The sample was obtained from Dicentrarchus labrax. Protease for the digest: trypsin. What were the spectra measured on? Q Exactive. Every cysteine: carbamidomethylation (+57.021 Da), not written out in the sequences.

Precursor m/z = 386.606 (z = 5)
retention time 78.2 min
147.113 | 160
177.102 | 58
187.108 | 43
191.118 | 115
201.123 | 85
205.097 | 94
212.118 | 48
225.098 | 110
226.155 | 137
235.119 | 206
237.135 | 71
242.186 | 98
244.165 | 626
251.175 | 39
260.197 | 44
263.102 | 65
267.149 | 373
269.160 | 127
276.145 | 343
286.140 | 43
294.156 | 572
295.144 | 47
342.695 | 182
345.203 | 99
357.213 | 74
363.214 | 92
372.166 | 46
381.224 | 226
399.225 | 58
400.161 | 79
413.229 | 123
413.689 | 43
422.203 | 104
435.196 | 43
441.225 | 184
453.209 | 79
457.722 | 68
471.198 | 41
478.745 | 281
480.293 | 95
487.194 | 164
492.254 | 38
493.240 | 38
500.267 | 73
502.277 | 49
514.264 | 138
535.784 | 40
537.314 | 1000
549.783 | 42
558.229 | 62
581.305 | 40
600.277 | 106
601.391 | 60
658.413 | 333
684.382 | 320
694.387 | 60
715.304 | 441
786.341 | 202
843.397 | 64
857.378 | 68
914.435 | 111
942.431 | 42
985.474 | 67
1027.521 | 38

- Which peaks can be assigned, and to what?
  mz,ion
147.113,y1
177.102,int FG-CO
191.118,y3²⁺
201.123,int IS
205.097,int FG
225.098,int SH
226.155,y2-H2O
235.119,int HP
237.135,int VH
242.186,b2
244.165,y2
263.102,int FD
267.149,int FF-CO
269.160,y5²⁺
294.156,int GVH
295.144,int FF
342.695,y6²⁺
357.213,b3
363.214,y3-H2O
372.166,int SHF
381.224,y3
400.161,int HFD
441.225,int FGVH
453.209,int DISH
471.198,int HFDA
478.745,b8²⁺
480.293,y4
487.194,int SHFD
514.264,b9²⁺
537.314,y5
549.783,b10²⁺
684.382,y6
694.387,b6
1027.521,b9

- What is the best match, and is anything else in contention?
  LKDISHFDAAFFGVHPK, 99%

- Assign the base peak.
  m/z 537.314 corresponds to y5, i.e. the last 5 residues (GVHPK), charge 1+.

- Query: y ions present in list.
  y1, y2, y3, y4, y5 and y6.

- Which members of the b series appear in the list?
  b2, b3, b6, b8, b9 and b10.

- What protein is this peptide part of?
  Fatty acid synthase (A0A8C4H7B7), residues 54 to 70; number of other genes with the same peptide: 5.